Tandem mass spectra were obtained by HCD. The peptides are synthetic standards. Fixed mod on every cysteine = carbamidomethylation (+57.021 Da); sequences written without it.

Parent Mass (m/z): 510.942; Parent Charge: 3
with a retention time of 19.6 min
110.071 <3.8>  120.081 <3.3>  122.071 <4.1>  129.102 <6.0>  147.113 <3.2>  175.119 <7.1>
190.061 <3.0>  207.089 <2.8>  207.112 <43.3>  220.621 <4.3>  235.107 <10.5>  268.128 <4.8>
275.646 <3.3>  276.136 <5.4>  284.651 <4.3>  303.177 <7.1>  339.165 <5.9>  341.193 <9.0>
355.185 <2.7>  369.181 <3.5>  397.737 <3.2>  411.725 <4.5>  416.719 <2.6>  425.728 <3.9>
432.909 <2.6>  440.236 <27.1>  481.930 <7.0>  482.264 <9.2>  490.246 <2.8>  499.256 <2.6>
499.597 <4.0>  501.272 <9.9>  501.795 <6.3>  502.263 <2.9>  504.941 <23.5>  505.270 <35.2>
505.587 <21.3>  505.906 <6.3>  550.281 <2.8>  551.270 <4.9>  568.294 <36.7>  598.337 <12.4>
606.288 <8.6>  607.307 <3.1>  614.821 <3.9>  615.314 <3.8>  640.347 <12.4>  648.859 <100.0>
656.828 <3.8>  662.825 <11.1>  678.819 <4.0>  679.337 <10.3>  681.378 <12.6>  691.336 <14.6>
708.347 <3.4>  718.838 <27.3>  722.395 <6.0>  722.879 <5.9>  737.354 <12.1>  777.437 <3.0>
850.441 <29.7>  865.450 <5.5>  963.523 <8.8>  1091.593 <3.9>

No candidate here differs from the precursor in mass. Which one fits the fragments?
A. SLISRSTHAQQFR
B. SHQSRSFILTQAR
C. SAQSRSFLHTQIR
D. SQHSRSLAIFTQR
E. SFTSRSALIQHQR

E, that is, SFTSRSALIQHQR. Matched b and y ions stand at 2 for A, 2 for B, 3 for C, 4 for D and 21 for E.

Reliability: confident
Identified fragments:
m/z 648.859: y11(2+)
m/z 207.112: a2
m/z 568.294: y4
m/z 505.270: precursor-NH3(3+)
m/z 850.441: b8
m/z 440.236: y3
m/z 504.941: precursor-H2O(3+)
m/z 681.378: y5
m/z 598.337: y10(2+)
m/z 640.347: y11-NH3(2+)
m/z 737.354: b7
m/z 235.107: b2
m/z 482.264: b9(2+)
m/z 341.193: y5(2+)
m/z 963.523: b9
m/z 303.177: y2
m/z 175.119: y1
m/z 481.930: y12(3+)
m/z 722.395: y12(2+)
m/z 276.136: y4-NH3(2+)
m/z 551.270: y4-NH3
m/z 284.651: y4(2+)
m/z 220.621: y3(2+)
m/z 614.821: b11(2+)
m/z 1091.593: b10
m/z 425.728: b8(2+)
m/z 110.071: immonium H
m/z 369.181: b7(2+)
m/z 120.081: immonium F
m/z 397.737: y6(2+)
m/z 777.437: y6-NH3
m/z 550.281: y4-H2O
m/z 432.909: y11(3+)
m/z 416.719: b8-H2O(2+)